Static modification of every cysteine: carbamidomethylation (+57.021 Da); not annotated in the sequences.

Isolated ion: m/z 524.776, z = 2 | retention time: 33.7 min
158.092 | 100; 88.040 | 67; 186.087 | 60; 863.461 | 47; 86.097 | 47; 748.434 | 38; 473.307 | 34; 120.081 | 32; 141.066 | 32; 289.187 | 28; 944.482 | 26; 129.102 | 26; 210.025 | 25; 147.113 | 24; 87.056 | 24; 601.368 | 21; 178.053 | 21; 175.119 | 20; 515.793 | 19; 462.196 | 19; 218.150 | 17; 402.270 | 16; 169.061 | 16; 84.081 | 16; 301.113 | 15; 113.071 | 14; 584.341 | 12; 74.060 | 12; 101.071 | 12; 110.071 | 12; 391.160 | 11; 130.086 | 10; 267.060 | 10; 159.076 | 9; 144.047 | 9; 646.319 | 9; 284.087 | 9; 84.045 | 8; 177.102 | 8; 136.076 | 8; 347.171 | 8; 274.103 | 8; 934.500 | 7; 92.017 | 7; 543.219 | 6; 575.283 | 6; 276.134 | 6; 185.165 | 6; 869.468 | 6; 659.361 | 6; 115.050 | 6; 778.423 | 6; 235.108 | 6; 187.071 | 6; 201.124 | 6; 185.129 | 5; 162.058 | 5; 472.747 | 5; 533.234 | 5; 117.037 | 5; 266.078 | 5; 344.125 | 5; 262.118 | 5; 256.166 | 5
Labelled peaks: [(84.05, "imm Q-NH3"), (84.08, "imm K-NH3"), (86.10, "imm L/I"), (87.06, "a1"), (88.04, "imm D"), (101.07, "imm Q"), (120.08, "imm F"), (129.10, "y1-H2O"), (130.09, "y1-NH3"), (147.11, "y1"), (158.09, "a2"), (159.08, "internal AD-CO"), (169.06, "b2-NH3"), (185.13, "internal AL"), (186.09, "b2"), (187.07, "internal AD"), (201.12, "y2-NH3"), (218.15, "y2"), (256.17, "internal ALA"), (276.13, "internal FQ"), (284.09, "b3-NH3"), (289.19, "y3"), (301.11, "b3"), (347.17, "internal FQA"), (391.16, "internal DFQ"), (402.27, "y4"), (462.20, "internal ADFQ"), (473.31, "y5"), (584.34, "y6-NH3"), (601.37, "y6"), (748.43, "y7"), (863.46, "y8"), (934.50, "y9")]
Candidate peptides:
* NADFQALAAK (0.99)
Modifications: none
Elemental formula: C46H73N13O15
Theoretical neutral mass: 1047.5349 Da
Backbone bonds with an ion: 9 of 9
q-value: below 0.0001
Protein match: Elongation factor Ts (tsf, A0A9R0NTU0)
Position in protein: 82-91
Protein's organism: Amycolatopsis mediterranei
Neutral mass: 1047.537 Da
Order not fixed by the main ion series: none

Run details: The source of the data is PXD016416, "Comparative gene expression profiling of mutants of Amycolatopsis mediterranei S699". Sample from Amycolatopsis mediterranei S699. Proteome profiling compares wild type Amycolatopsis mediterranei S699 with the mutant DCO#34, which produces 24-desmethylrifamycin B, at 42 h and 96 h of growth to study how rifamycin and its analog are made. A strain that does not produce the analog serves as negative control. Conditions of this sample: material: cells. Proteins were subjected to digestion with trypsin. Instrument used: Q Exactive.